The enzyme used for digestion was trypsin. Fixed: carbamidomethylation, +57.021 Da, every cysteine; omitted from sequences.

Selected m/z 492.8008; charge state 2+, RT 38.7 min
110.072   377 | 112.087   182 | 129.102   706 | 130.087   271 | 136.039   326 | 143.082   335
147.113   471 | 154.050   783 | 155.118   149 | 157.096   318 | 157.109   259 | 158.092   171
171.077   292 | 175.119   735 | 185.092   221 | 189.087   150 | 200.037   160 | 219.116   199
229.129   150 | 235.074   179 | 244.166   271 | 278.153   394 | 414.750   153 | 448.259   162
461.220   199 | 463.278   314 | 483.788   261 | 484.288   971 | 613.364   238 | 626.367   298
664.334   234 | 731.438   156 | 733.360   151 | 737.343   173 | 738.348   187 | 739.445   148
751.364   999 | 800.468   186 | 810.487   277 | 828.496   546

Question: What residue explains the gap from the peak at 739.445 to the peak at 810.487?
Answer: Here the gap is 71.042, a match for alanine (A) with its residue mass of 71.037.

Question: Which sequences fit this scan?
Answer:
#1 RPSATLIAR (almost certain)

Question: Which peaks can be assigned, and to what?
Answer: 112.087 R-17 immonium, 157.109 y1-18, 158.092 y1-17, 175.119 y1, 229.129 y2-17, 414.750 y8^2, 483.788 prec-18^2, 484.288 prec-17^2, 626.367 b6, 731.438 y7, 739.445 b7, 810.487 b8, 828.496 y8

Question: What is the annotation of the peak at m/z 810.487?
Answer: m/z: 810.487 | Ion: b8 | Description: the first 8 residues (RPSATLIA), charge 1+